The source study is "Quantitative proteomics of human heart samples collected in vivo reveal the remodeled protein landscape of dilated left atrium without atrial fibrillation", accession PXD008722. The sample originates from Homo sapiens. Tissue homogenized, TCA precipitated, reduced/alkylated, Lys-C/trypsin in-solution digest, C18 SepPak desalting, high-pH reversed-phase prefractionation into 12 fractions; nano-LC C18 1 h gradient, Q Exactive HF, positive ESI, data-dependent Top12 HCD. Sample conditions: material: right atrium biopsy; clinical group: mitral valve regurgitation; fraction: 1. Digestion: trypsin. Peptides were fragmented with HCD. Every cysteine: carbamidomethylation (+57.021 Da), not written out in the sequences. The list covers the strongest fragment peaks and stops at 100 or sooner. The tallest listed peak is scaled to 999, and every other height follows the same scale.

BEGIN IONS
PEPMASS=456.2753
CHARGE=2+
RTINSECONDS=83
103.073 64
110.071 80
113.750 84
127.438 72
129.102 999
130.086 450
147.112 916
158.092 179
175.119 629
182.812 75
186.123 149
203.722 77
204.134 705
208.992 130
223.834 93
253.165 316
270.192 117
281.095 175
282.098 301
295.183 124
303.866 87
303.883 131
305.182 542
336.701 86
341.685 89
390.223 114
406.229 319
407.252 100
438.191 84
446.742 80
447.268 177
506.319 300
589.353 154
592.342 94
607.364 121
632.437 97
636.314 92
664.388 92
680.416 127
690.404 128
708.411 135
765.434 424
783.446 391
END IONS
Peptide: LRHVTTGK
Chance of being right: 0.99
Modifications: none
Calculated monoisotopic mass: 910.5348 Da
Share of listed intensity explained: 67%
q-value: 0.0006
Source protein: Ryanodine receptor 2 (RYR2, Q92736)
Observed mass: 910.536 Da
Order not shown by the fragments: L1-R2
Explained peaks: 110.071 -> imm(H), 129.102 -> y1-H2O, 130.086 -> y1-NH3, 147.112 -> y1, 186.123 -> y2-H2O, 204.134 -> y2, 253.165 -> b2-NH3, 270.192 -> b2, 295.183 -> b5-H2O++, 305.182 -> y3, 390.223 -> b3-NH3, 406.229 -> y4, 407.252 -> b3, 447.268 -> parent-H2O++, 506.319 -> b4, 589.353 -> b5-H2O, 607.364 -> b5, 680.416 -> a6, 690.404 -> b6-H2O, 708.411 -> b6, 765.434 -> b7